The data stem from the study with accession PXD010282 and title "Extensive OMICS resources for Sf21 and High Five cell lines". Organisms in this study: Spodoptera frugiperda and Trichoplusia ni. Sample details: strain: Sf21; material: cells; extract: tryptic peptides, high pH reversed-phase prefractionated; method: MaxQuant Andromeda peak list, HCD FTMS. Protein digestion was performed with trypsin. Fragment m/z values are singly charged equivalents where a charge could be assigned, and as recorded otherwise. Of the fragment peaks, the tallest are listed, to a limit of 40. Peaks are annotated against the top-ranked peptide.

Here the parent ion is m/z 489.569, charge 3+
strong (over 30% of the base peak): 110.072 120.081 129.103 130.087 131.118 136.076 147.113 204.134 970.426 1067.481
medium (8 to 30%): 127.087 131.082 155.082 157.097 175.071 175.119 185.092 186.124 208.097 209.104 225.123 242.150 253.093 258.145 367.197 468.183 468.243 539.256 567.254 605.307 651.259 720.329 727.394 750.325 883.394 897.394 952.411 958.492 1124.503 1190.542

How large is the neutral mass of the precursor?
Result 1465.685 Da; calc: (m/z − 1.00728) × 3.

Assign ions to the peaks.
{"147.11": "y1", "204.13": "y2", "367.20": "y3", "468.24": "y4", "605.31": "y5", "720.33": "y6", "883.39": "y7", "970.43": "y8", "1067.48": "y9", "1124.50": "y10", "242.15": "b2", "129.10": "y1-H2O", "130.09": "y1-NH3", "186.12": "y2-H2O", "952.41": "y8-H2O", "225.12": "b2-NH3", "127.09": "int(GP-CO)", "155.08": "int(GP)", "157.10": "int(PS-CO)", "185.09": "int(PS)", "253.09": "int(DH)", "110.07": "Imm-H", "136.08": "Imm-Y"}

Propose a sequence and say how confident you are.
LQTGPSYDHTYGK
Assignment confidence: confident, 99%

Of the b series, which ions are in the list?
b2.

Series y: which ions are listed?
y1, y2, y3, y4, y5, y6, y7, y8, y9 and y10.

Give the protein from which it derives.
Uncharacterized protein LOC118280749 (LOC118280749, A0A9R0DJJ7, Spodoptera frugiperda), residues 173 to 185 (not unique: other genes encoding it, 3).